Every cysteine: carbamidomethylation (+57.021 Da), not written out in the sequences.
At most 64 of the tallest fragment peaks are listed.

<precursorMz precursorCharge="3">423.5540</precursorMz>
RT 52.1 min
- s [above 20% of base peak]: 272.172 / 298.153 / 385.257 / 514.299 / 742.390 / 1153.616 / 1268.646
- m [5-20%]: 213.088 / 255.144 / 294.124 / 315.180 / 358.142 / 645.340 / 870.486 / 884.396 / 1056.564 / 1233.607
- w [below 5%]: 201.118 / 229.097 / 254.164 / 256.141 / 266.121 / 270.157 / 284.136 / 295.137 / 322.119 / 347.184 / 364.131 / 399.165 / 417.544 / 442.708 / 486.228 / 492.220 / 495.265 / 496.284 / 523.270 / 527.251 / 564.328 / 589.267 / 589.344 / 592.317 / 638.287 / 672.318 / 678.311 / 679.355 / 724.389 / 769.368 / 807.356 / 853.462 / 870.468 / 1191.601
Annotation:
272.172,y2 +PR
385.257,y3 +I
514.299,y4 +E
645.340,y5 +M
742.390,y6 +P
870.486,y7 +K
1056.564,y8 +W
1153.616,y9 +P
213.088,b2 +DP
399.165,b3 +W
884.396,b7
442.708,b7++
255.144,y2-NH3
496.284,y4-H2O
724.389,y6-H2O
853.462,y7-NH3
417.544,precursor-H2O+++
1268.646,precursor
315.180,internal WK
358.142,internal PME
769.368,internal PWKPME
Proposed peptides:
1. DPWKPMEIPR (99%)
PTMs: none | Chemical formula: C58H89N15O15S | Calculated mass: 1267.6383 Da | Precursor error: +1.4 ppm | Explained intensity: 80% | Backbone bonds with an ion: 8 of 9 | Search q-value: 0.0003 | Stretches of unproven order: P9-R10

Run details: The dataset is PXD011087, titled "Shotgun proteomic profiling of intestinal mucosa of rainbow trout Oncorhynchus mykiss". The sample was taken from Oncorhynchus mykiss. Sample details: material: posterior intestinal mucosa; treatment: Yersinia ruckeri biotype 2 (A7959-11) bath exposure; time: 3 days post exposure; extract: FASP tryptic digest. The digestion used trypsin. Which instrument? TripleTOF 5600.